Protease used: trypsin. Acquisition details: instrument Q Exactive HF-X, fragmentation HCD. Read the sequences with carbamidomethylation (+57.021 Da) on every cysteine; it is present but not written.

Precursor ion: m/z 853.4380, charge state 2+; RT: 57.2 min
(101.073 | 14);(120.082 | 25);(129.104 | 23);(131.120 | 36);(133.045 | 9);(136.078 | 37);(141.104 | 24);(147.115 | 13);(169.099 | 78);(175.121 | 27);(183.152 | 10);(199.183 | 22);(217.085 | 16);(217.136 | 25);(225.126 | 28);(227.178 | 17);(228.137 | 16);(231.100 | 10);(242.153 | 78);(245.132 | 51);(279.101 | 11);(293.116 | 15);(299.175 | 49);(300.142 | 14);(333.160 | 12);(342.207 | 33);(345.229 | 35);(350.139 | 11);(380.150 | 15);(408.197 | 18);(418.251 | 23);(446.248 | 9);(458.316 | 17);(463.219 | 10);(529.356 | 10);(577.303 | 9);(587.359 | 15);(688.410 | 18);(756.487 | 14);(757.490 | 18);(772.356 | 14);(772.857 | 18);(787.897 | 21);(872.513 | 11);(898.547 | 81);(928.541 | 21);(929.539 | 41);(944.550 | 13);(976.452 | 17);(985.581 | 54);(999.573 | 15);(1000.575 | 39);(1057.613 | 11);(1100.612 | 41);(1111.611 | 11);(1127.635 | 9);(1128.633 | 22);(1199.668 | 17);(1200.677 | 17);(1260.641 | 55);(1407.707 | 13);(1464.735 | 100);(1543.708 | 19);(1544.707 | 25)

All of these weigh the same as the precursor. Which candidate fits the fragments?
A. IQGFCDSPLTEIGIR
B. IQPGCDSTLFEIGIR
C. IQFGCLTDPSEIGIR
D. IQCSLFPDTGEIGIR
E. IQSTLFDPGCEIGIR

Result: A, IQGFCDSPLTEIGIR. b and y ions matched to peaks: 14 for A, 6 for B, 9 for C, 6 for D and 6 for E.

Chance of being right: 90%
Annotation: 101.073 is immonium Q; 120.082 is immonium F; 133.045 is immonium C(cam); 175.121 is y1; 225.126 is b2-NH3; 231.100 is int(TE); 242.153 is b2; 299.175 is b3; 333.160 is int(QGF); 345.229 is y3; 418.251 is a4; 446.248 is b4; 458.316 is y4; 587.359 is y5; 688.410 is y6; 787.897 is y14-H2O++; 898.547 is y8; 985.581 is y9; 1100.612 is y10; 1260.641 is y11; 1407.707 is y12; 1464.735 is y13
Probably mixed in: LLDYAQAGDNIGALLR/2 at m/z 851.97, with 227.178 is b2; 342.207 is b3; 529.356 is y5; 756.487 is y7; 999.573 is y10; 1127.635 is y11